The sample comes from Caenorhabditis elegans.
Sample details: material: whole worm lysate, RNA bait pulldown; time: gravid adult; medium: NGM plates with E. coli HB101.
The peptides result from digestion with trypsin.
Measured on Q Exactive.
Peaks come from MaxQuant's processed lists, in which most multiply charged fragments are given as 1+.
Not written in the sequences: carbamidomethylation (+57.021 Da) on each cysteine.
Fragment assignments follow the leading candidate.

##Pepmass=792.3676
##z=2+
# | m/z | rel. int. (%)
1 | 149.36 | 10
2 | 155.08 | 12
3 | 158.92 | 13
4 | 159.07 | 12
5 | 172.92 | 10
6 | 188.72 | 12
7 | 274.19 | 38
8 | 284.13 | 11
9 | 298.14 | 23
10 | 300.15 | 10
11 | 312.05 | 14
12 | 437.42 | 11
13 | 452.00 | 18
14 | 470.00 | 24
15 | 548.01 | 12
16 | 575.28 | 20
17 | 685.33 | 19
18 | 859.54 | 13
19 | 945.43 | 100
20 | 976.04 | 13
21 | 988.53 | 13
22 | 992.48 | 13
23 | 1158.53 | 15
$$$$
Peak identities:
945.43 → y9
274.19 → y2
575.28 → y5
1158.53 → y11
155.08 → b2
284.13 → b3
Best candidate: GPEAANVTGPDGEN[Deamidated]VR (confidence 90%)
Chemical formula: C64H102N20O27
Calculated monoisotopic mass: 1582.7223 Da
Precursor mass error: -1.1 ppm
Share of listed intensity explained: 45%
Cleavages seen: 6 of 15
From protein: CSD domain-containing protein (cey-4, G5EDV3)
Location: 153-168
Organism: Caenorhabditis elegans